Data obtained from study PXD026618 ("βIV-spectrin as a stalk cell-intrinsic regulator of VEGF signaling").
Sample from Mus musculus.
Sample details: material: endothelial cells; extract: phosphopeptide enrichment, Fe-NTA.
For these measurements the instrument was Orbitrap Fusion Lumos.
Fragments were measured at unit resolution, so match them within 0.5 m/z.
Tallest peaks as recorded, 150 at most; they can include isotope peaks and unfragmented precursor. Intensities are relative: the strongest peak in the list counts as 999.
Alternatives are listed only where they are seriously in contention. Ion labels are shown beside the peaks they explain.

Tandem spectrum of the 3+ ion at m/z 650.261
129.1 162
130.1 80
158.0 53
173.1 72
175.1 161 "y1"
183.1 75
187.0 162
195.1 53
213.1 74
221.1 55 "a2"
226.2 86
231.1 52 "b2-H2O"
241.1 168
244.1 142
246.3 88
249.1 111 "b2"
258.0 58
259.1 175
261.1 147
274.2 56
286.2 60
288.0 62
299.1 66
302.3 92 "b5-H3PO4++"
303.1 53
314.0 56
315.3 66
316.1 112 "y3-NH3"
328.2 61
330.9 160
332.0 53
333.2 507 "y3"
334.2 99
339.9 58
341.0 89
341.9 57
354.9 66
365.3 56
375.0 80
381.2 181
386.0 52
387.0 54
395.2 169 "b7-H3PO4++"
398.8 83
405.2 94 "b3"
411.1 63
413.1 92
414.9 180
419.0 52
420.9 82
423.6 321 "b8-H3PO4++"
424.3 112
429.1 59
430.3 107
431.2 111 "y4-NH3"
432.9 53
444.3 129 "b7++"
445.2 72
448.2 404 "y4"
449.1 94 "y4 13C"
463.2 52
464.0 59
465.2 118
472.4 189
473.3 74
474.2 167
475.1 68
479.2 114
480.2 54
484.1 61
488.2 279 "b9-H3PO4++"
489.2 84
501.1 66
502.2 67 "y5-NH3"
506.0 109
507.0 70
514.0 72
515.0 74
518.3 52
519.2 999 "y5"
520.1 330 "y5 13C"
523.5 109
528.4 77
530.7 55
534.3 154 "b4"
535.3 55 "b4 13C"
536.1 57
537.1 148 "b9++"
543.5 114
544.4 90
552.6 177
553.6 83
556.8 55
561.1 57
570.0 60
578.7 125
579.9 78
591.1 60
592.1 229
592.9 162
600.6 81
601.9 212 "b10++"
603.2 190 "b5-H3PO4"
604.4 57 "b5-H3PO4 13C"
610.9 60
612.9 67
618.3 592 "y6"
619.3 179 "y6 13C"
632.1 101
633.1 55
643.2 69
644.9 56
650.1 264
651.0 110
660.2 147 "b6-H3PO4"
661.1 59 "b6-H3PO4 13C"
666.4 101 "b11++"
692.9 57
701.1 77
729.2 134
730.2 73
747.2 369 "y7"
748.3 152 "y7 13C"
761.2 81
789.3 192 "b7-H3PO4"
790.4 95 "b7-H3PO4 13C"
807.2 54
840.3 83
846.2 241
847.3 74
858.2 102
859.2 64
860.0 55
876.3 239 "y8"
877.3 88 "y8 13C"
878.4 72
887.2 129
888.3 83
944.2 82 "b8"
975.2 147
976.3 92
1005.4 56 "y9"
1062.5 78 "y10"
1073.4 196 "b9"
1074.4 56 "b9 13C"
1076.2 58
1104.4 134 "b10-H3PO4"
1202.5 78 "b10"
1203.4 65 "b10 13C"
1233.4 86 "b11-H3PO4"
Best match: [Ammonia-loss]-QHRES[Phospho]GEGEEEVADSAR - secure
Molecular formula: C73H114N25O36P; Calculated monoisotopic mass: 1947.7596 Da; Matched intensity: 45%